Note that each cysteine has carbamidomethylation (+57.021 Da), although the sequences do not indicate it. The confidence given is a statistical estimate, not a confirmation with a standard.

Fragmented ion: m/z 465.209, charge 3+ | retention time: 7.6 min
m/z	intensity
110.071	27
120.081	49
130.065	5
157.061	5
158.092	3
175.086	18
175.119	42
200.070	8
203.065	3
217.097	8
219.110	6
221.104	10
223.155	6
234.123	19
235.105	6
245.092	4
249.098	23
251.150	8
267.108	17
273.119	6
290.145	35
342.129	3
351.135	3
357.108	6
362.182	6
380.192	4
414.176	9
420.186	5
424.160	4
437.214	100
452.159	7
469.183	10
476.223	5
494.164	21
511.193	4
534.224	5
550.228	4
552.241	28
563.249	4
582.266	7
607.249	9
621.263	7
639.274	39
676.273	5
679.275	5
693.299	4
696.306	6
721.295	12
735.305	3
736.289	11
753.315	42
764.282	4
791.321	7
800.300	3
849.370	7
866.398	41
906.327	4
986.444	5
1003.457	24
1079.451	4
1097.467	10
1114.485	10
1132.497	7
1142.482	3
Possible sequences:
1) NFEHLNSDFDR (confidence 99%)
Modified residues: none
Elemental formula: C60H84N18O21
Calculated mass: 1392.6058 Da
Matched intensity: 74%
Bonds covered: 9 of 10
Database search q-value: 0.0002
Observed mass: 1392.605 Da
Residues the ladder does not order: N1-F2
Peaks accounted for:
mz,ion
110.071,imm. H
120.081,imm. F
158.092,y1-NH3
175.119,y1
203.065,SD internal
219.110,y3(2+)
223.155,HL-CO internal
234.123,a2
245.092,b2-NH3
249.098,EH-H2O internal
251.150,HL internal
267.108,EH internal
273.119,y2-NH3
290.145,y2
362.182,EHL-H2O internal
380.192,EHL internal
414.176,FEH internal
420.186,y3-NH3
437.214,y3
511.193,b4-NH3
534.224,y4-H2O
552.241,y4
621.263,y5-H2O
639.274,y5
735.305,y6-H2O
736.289,y6-NH3
753.315,y6
849.370,y7-NH3
866.398,y7
1003.457,y8
1114.485,y9-H2O
1132.497,y9

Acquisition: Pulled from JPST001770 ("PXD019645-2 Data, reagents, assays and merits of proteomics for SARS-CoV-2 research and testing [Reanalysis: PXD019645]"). Cleaved with trypsin. Which instrument? Orbitrap Fusion Lumos.